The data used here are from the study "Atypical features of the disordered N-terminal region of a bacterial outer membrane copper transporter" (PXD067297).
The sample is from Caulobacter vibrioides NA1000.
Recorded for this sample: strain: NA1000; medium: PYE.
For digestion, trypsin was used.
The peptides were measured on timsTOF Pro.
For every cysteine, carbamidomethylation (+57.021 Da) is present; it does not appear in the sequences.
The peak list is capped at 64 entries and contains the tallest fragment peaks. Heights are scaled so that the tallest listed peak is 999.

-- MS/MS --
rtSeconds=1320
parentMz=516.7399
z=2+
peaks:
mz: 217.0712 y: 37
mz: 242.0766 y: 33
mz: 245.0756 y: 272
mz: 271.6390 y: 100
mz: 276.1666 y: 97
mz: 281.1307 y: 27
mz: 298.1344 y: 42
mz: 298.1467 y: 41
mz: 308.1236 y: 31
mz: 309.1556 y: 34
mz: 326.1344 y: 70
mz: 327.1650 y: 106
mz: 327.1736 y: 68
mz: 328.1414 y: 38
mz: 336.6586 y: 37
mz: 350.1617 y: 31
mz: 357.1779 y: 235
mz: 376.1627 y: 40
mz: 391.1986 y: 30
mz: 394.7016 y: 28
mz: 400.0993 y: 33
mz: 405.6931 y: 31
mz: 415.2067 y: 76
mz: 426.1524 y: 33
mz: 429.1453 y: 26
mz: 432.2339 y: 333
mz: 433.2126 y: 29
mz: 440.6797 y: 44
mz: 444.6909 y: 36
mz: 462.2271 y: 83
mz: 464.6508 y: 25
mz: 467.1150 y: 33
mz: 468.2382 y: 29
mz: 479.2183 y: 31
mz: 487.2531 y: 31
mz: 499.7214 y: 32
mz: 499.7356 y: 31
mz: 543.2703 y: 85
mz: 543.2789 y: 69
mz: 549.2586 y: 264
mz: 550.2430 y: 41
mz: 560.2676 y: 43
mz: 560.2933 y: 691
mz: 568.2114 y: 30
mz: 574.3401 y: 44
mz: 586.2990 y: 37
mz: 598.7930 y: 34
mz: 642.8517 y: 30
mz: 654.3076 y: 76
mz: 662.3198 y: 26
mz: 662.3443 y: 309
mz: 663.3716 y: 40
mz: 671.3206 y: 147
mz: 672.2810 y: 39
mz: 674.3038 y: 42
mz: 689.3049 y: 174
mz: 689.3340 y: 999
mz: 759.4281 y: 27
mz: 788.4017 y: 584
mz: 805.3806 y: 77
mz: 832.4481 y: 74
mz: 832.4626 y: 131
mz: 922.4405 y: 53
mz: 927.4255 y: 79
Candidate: DEVEQAWR, probability 99%
Calculated mass: 1031.4672 Da
Precursor mass error: -1.9 ppm
Intensity explained: 55%
Protein match: Glucose-6-phosphate 1-dehydrogenase (zwf, A0A0H3C940)
Protein's organism: Caulobacter vibrioides
Order not shown by the fragments: D1-E2, W7-R8
Peaks accounted for:
- 245.0756: b2
- 326.1344: b3-H2O
- 336.6586: y5-NH3^2
- 357.1779: int. VEQ
- 394.7016: y6^2
- 415.2067: y3-NH3
- 432.2339: y3
- 543.2703: y4-NH3
- 560.2933: y4
- 671.3206: y5-H2O
- 672.2810: b6
- 689.3340: y5
- 788.4017: y6